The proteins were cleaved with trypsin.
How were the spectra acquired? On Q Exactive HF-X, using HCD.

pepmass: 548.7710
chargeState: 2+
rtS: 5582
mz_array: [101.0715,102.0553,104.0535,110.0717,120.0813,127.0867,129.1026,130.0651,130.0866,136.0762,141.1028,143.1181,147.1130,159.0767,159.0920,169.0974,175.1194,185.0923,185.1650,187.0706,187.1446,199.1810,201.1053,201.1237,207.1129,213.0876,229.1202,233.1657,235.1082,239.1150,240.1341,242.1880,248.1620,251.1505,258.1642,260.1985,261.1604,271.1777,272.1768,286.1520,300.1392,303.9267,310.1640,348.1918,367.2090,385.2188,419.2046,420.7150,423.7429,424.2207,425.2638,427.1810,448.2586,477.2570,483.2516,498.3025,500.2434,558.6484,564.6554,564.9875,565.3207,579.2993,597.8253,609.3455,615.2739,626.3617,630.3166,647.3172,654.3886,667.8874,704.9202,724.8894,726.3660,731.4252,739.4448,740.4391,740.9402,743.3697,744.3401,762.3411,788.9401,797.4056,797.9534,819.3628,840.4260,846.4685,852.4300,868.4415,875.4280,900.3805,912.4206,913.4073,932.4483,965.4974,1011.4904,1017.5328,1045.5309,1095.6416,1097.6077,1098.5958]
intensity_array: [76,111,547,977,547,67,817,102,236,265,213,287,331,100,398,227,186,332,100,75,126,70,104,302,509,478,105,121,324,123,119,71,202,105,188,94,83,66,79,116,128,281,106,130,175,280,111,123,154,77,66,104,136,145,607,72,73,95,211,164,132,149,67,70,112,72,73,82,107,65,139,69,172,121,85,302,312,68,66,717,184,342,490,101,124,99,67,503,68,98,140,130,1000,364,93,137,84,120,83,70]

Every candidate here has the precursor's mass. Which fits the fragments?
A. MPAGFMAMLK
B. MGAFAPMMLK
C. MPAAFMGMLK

MPAAFMGMLK, labeled C.

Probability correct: 99%
Matched peaks: y_1 +K at 147.1130 | y_2 +L at 260.1985 | y_4 +GM at 448.2586 | y_5 +M at 579.2993 | y_6 +F at 726.3660 | y_7 +A at 797.4056 | y_8 +A at 868.4415 | y_9 +P at 965.4974 | y_9 2+ at 483.2516 | b_3 +MPA at 300.1392 | y_1-H2O at 129.1026 | y_1-NH3 at 130.0866 | y_2-H2O at 242.1880 | a_2 at 201.1053 | internal PAA at 240.1341 | immonium M at 104.0535 | immonium F at 120.0813
Likely co-fragmented peptide: FDREVDIGIPDATGRLEILQIHTK (5+, m/z 548.10): y_2 at 248.1620 | y_3 at 385.2188 | b_3 at 419.2046 | y_4 at 498.3025 | y_5 at 626.3617 | b_5 at 647.3172 | y_6 at 739.4448 | b_6 at 762.3411 | b_7 at 875.4280 | b_8 at 932.4483 | b_9 at 1045.5309